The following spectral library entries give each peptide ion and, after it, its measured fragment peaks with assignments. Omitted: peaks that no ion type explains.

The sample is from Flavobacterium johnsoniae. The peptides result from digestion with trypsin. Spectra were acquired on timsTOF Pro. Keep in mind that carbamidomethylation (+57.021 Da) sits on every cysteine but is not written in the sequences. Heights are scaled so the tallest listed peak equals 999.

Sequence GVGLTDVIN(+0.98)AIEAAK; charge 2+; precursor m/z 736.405
-----
214.121;44 b(3)
410.239;33 b(5)-H2O
418.231;58 y(4)
428.245;57 b(5)
525.266;110 b(6)-H2O
531.317;81 y(5)
543.275;175 b(6)
602.351;182 y(6)
614.352;168 a(7)
624.338;235 b(7)-H2O
642.346;303 b(7)
658.368;28 y(13)++
717.378;999 y(7)
727.895;138 p-NH3++
755.420;146 b(8)
830.460;976 y(8)
929.528;228 y(9)
1044.556;399 y(10)
1128.594;30 y(11)-NH3
1145.607;422 y(11)
1297.706;212 y(13)-H2O
-----
Probability: 99%